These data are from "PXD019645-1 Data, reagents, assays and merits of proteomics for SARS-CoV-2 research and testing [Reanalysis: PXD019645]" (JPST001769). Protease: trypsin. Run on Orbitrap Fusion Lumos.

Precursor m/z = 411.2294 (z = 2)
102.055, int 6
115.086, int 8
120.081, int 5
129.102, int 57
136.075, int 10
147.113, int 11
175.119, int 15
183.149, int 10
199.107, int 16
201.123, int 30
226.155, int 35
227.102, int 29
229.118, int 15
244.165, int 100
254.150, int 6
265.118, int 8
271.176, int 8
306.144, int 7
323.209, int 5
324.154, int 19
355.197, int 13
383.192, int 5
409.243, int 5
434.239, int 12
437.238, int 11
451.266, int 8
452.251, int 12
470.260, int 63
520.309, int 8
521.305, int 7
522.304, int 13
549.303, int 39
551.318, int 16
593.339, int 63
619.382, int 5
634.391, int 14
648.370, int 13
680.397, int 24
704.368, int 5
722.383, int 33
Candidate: VEAAYLR, probability 0.99
Elemental formula: C37H60N10O11
Mass error: -0.1 ppm
Share of listed intensity explained: 29%
Bonds covered: 5 of 6
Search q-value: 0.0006
Fragment assignments:
| m/z | ion |
|---|---|
| 175.119 | y1 |
| 451.266 | y3 |
| 522.304 | y4 |
| 593.339 | y5 |
| 722.383 | y6 |
| 229.118 | b2 |
| 271.176 | y2-NH3 |
| 434.239 | y3-NH3 |
| 704.368 | y6-H2O |
| 201.123 | a2 |
| 306.144 | int(AAY) |
| 102.055 | immonium E |
| 136.075 | immonium Y |